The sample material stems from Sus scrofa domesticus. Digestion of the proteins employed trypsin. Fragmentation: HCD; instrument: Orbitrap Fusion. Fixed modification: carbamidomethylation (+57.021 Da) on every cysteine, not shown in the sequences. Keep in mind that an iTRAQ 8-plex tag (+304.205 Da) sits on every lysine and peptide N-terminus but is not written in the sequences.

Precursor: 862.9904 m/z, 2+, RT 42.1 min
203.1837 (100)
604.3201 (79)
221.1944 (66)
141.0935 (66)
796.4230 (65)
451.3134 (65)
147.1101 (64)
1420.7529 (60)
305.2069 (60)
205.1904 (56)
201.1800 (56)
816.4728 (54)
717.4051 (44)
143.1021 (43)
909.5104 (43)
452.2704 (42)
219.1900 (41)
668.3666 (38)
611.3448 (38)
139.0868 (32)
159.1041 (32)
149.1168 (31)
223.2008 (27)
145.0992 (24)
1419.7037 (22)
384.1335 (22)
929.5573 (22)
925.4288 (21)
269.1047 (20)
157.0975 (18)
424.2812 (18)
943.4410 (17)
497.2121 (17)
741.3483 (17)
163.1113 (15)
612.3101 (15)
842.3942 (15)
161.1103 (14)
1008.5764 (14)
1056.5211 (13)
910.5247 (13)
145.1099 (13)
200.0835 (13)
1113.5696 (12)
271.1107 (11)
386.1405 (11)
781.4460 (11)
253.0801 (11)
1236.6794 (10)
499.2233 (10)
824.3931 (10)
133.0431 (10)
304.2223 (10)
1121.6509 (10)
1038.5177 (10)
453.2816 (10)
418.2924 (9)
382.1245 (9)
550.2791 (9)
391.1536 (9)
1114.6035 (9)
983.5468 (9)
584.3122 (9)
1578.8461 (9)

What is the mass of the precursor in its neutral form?
By the relation M = (m/z − 1.00728) × 2, M is 1723.966 Da.

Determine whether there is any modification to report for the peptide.
No modifications to list.

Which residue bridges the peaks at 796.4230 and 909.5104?
The residue matching the gap of 113.0874 is leucine or isoleucine (L/I), residue mass 113.0841.

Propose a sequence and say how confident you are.
PSDIVIGQCK
Probability: 0.99

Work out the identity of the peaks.
ion	m/z
y1	451.3134
y2	611.3448
y4	796.4230
y5	909.5104
y6	1008.5764
y7	1121.6509
y8	1236.6794
b3	604.3201
b4	717.4051
b5	816.4728
b6	929.5573
immonium C(cam)	133.0431

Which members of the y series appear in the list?
y1, y2, y4, y5, y6, y7 and y8.

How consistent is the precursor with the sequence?
The calculated m/z is 862.9949, so the error is -5.2 ppm.

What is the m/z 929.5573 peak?
You are looking at b6 at m/z 929.5573, which corresponds to the first 6 residues (PSDIVI), charge 1+.